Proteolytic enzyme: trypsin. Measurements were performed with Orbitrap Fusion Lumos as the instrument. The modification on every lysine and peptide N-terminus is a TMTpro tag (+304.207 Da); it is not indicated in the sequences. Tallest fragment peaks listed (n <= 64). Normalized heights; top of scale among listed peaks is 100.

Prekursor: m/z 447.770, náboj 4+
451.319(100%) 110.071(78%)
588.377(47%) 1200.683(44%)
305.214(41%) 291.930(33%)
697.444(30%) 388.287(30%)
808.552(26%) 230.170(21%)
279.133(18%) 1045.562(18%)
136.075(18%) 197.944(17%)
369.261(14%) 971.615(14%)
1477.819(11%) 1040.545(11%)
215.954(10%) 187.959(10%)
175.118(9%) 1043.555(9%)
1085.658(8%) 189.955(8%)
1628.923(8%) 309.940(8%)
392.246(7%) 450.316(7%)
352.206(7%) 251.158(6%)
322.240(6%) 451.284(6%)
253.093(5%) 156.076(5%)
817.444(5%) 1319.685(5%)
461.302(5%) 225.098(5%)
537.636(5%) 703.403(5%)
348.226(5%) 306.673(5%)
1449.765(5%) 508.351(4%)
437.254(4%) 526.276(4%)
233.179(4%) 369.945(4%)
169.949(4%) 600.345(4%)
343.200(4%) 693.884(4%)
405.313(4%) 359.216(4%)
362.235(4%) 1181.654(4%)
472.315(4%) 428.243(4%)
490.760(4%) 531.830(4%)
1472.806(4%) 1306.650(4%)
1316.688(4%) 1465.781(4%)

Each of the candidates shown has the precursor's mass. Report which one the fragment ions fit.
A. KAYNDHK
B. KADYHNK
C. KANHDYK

Candidate A. Ion types: b and y; matched: 12 for A, 5 for B and 5 for C.

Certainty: 99%
Peak labels: 110.07 is immonium H | 136.08 is immonium Y | 225.10 is int(DH-CO) | 253.09 is int(DH) | 305.21 is whole tag | 343.20 is y3-H2O++ | 352.21 is y3++ | 369.26 is b1++ | 451.32 is y1 | 490.76 is y5++ | 526.28 is y6++ | 588.38 is y2 | 703.40 is y3 | 808.55 is b2 | 817.44 is y4 | 971.62 is b3 | 1085.66 is b4 | 1200.68 is b5